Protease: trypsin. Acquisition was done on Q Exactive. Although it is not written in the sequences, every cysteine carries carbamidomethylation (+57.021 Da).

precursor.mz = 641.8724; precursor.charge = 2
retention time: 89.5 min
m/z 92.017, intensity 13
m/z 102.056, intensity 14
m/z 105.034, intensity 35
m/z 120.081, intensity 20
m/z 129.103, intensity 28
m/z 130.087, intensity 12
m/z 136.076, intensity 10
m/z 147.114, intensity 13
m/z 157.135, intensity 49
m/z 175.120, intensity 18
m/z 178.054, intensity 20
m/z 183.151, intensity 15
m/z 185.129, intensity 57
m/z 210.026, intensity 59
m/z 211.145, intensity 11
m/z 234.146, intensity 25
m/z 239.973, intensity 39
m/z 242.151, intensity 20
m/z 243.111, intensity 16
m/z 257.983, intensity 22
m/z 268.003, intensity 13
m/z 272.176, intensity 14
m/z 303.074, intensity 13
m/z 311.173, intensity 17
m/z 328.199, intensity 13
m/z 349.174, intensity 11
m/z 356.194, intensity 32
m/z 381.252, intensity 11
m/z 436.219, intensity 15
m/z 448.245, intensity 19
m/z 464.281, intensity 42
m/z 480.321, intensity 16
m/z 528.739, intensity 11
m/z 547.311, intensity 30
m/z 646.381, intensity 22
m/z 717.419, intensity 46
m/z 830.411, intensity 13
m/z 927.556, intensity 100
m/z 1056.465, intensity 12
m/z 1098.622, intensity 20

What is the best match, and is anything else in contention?
LAGNPLAVVVDSK [firm, 99%]

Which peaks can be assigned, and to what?
  147.114 y1+
  234.146 y2+
  349.174 y3+
  448.245 y4+
  547.311 y5+
  646.381 y6+
  717.419 y7+
  927.556 y9+
  464.281 y9++
  1098.622 y11+
  185.129 b2+
  242.151 b3+
  356.194 b4+
  129.103 y1-H2O+
  130.087 y1-NH3+
  436.219 b5-NH3+
  157.135 a2+
  328.199 a4+
  183.151 internal-PL-CO
  211.145 internal-PL
  243.111 internal-AGN
  381.252 internal-PLAV
  480.321 internal-PLAVV

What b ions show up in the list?
b2, b3 and b4.